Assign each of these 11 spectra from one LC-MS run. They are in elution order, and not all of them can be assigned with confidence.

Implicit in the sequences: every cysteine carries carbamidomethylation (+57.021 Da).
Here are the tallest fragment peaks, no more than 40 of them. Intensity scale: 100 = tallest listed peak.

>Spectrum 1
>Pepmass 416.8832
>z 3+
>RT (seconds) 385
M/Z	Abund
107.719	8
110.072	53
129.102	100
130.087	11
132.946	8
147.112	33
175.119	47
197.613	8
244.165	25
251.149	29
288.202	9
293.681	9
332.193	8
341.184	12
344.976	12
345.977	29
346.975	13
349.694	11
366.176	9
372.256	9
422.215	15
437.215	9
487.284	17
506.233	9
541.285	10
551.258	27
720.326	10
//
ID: LHDANPNDKPK
Posterior probability: 99%
Residues whose order the peaks leave open: L1-H2, P6-N7
Marked peaks:
147.112	y1
244.165	y2
372.256	y3
487.284	y4
349.694	y6 2+
251.149	b2
366.176	b3
437.215	b4
551.258	b5
129.102	y1-H2O
130.087	y1-NH3
341.184	y6-NH3 2+
110.072	immonium H

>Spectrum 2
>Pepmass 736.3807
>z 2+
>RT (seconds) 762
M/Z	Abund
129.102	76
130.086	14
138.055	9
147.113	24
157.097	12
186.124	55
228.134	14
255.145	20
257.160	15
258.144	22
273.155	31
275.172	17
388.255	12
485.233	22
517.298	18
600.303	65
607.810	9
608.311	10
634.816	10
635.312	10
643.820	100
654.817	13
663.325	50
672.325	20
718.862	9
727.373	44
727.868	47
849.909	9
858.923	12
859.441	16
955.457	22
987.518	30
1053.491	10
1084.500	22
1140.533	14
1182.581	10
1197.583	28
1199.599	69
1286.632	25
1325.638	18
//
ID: GKSPDQARDELQK
Posterior probability: 99%
Residues whose order the peaks leave open: G1-K2, P4-D5, Q6-D9
Marked peaks:
147.113	y1
275.172	y2
388.255	y3
517.298	y4
987.518	y8
1199.599	y10
600.303	y10 2+
1286.632	y11
643.820	y11 2+
186.124	b2
273.155	b3
485.233	b5
955.457	b9
1084.500	b10
1197.583	b11
1325.638	b12
663.325	b12 2+
129.102	y1-H2O
130.086	y1-NH3
257.160	y2-H2O
258.144	y2-NH3
1182.581	y10-NH3
634.816	y11-H2O 2+
635.312	y11-NH3 2+
255.145	b3-H2O
654.817	b12-NH3 2+
727.373	parent-H2O 2+
727.868	parent-NH3 2+

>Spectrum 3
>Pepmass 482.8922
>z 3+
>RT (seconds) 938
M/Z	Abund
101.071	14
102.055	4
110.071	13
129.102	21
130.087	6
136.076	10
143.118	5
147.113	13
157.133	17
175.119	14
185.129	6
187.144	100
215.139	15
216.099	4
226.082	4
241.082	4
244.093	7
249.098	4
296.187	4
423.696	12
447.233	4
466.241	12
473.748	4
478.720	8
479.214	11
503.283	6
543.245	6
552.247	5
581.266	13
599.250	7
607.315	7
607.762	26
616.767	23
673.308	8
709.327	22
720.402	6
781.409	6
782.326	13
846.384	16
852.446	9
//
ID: TLEEQHQDYQR
Posterior probability: 99%
Residues whose order the peaks leave open: E4-Q5, Y9-Q10
Marked peaks:
175.119	y1
466.241	y3
581.266	y4
709.327	y5
846.384	y6
423.696	y6 2+
552.247	y8 2+
616.767	y9 2+
673.308	y10 2+
215.139	b2
478.720	y7-H2O 2+
479.214	y7-NH3 2+
543.245	y8-H2O 2+
607.762	y9-H2O 2+
187.144	a2
216.099	int QD-CO
244.093	int QD
101.071	immonium Q
102.055	immonium E
110.071	immonium H
136.076	immonium Y

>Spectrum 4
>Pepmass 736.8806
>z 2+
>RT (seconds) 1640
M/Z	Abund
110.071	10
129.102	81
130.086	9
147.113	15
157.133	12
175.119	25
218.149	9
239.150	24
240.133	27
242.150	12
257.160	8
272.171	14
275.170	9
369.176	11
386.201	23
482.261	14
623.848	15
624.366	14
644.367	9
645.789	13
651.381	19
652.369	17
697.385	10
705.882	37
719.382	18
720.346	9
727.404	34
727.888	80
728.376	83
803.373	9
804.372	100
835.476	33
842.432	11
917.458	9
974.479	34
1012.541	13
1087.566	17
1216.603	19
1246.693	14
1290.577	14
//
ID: QKELGLPTSDEQK
Posterior probability: 99%
Residues whose order the peaks leave open: Q1-K2, P7-E11
Marked peaks:
147.113	y1
275.170	y2
804.372	y7
917.458	y8
974.479	y9
1087.566	y10
1216.603	y11
257.160	b2
386.201	b3
129.102	y1-H2O
130.086	y1-NH3
239.150	b2-H2O
240.133	b2-NH3
369.176	b3-NH3
482.261	b4-NH3
651.381	b6-H2O
652.369	b6-NH3
728.376	parent-NH3 2+

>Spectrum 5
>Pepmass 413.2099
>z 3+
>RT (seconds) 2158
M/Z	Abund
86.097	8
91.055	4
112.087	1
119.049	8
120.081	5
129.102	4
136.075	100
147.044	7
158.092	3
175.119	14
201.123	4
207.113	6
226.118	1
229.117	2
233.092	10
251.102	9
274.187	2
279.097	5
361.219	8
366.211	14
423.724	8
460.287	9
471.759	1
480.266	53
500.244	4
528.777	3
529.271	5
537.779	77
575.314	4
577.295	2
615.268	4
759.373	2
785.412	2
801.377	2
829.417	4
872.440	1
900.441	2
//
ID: YDLDRDVSVR
Posterior probability: 99%
Residues whose order the peaks leave open: none
Marked peaks:
175.119	y1
274.187	y2
361.219	y3
460.287	y4
575.314	y5
366.211	y6 2+
423.724	y7 2+
480.266	y8 2+
537.779	y9 2+
279.097	b2
158.092	y1-NH3
829.417	y7-NH3
528.777	y9-H2O 2+
529.271	y9-NH3 2+
251.102	a2
201.123	int DL-CO
229.117	int DL
500.244	int DLDR
86.097	immonium L/I
112.087	immonium R-NH3
136.075	immonium Y

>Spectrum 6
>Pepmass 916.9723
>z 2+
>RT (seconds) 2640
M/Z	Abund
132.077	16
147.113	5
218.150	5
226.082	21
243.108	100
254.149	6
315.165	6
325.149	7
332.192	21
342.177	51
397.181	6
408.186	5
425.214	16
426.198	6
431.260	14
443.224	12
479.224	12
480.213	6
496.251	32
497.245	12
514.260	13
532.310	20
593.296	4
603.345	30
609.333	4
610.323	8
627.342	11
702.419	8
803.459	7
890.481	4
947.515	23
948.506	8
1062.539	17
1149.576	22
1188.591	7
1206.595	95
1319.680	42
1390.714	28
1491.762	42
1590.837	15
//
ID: NQVTALGSDGSTVATVNAK
Posterior probability: 99%
Residues whose order the peaks leave open: N1-Q2, G10-S11
Marked peaks:
147.113	y1
218.150	y2
332.192	y3
431.260	y4
532.310	y5
603.345	y6
702.419	y7
803.459	y8
947.515	y10
1062.539	y11
1149.576	y12
1206.595	y13
1319.680	y14
1390.714	y15
1491.762	y16
1590.837	y17
243.108	b2
342.177	b3
443.224	b4
514.260	b5
627.342	b6
315.165	y3-NH3
1188.591	y13-H2O
226.082	b2-NH3
325.149	b3-NH3
425.214	b4-H2O
426.198	b4-NH3
496.251	b5-H2O
609.333	b6-H2O
610.323	b6-NH3

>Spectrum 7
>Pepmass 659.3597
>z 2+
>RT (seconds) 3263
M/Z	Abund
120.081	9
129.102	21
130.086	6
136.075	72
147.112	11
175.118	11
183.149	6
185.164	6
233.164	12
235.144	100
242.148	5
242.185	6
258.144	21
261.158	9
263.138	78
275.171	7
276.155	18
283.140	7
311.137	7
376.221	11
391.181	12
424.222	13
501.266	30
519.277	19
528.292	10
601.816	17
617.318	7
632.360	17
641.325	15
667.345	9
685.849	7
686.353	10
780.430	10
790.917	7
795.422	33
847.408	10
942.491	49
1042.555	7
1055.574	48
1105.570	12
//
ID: YVIFYIKDEK
Posterior probability: 99%
Residues whose order the peaks leave open: Y1-V2
Marked peaks:
147.112	y1
276.155	y2
391.181	y3
519.277	y4
632.360	y5
795.422	y6
942.491	y7
1055.574	y8
528.292	y8 2+
263.138	b2
376.221	b3
686.353	b5
1042.555	b8
129.102	y1-H2O
130.086	y1-NH3
258.144	y2-H2O
501.266	y4-H2O
235.144	a2
233.164	int IF-CO
242.185	int IK
261.158	int IF
311.137	int FY
424.222	int IFY
120.081	immonium F
136.075	immonium Y

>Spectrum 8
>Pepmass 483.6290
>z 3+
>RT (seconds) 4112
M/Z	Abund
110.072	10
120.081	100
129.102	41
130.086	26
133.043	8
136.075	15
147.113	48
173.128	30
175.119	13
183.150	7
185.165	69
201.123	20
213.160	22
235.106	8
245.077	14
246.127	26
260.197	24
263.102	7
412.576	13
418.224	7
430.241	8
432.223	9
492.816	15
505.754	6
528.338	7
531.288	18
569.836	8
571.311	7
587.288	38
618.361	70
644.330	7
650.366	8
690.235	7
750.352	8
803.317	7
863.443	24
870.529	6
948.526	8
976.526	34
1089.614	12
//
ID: IVPFRGEYLLLK via the M+1 peak
Posterior probability: 80%
Marked peaks:
147.113	y1
260.197	y2
569.836	y9 2+
618.361	y10 2+
412.576	y10 3+
213.160	b2
129.102	y1-H2O
130.086	y1-NH3
185.165	a2
750.352	int PFRGEY
120.081	immonium F
136.075	immonium Y

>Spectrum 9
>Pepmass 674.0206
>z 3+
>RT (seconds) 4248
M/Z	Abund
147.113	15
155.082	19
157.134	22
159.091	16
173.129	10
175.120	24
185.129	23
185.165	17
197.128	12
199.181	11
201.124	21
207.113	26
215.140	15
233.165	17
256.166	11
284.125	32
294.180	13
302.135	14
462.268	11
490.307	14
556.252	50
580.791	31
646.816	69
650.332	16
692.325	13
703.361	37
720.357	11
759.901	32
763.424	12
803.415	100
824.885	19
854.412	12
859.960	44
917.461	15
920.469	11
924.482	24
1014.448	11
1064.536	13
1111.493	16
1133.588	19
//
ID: ATEISLLPESFEVSGERR
Posterior probability: 90%
Residues whose order the peaks leave open: A1-T2, P8-R17
Marked peaks:
175.120	y1
646.816	y11 2+
703.361	y12 2+
759.901	y13 2+
803.415	y14 2+
859.960	y15 2+
924.482	y16 2+
302.135	b3
155.082	b2-H2O
284.125	b3-H2O
173.129	int IS-CO
201.124	int IS

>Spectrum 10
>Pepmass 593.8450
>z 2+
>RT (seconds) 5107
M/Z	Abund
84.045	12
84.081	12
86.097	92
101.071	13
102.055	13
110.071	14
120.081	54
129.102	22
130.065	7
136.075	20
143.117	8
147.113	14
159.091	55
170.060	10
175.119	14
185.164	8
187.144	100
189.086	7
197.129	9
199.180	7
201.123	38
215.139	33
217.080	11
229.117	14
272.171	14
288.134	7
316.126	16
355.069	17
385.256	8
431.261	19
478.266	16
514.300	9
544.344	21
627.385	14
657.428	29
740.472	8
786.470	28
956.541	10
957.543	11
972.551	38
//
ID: TLWEILGNLK
Posterior probability: 99%
Residues whose order the peaks leave open: T1-L2, G7-L9
Marked peaks:
147.113	y1
431.261	y4
544.344	y5
657.428	y6
786.470	y7
972.551	y8
215.139	b2
129.102	y1-H2O
478.266	y8-NH3 2+
197.129	b2-H2O
187.144	a2
288.134	int WE-CO
316.126	int WE
84.045	immonium E-H2O
84.081	immonium K-NH3
86.097	immonium L/I
102.055	immonium E
159.091	immonium W

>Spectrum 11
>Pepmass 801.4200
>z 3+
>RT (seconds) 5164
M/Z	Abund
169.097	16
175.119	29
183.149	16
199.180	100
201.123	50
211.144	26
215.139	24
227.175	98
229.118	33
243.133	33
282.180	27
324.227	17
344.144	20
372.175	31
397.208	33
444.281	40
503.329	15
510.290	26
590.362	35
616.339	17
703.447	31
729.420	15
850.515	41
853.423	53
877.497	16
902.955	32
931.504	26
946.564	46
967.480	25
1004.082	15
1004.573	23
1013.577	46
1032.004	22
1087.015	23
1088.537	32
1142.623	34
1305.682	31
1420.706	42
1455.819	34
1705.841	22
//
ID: ILLEEVGDIDYEYFLSSIKR
Posterior probability: 99%
Residues whose order the peaks leave open: G7-I9, S17-K19
Marked peaks:
175.119	y1
503.329	y4
590.362	y5
703.447	y6
850.515	y7
1013.577	y8
1142.623	y9
1305.682	y10
1420.706	y11
1705.841	y14
853.423	y14 2+
902.955	y15 2+
967.480	y16 2+
1032.004	y17 2+
1088.537	y18 2+
227.175	b2
199.180	a2
201.123	int LS
215.139	int LE-CO
229.118	int EV
243.133	int LE
344.144	int DID
372.175	int LEE

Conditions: organism=Nasonia vitripennis. Enzyme: trypsin. Spectrometer: Q Exactive HF.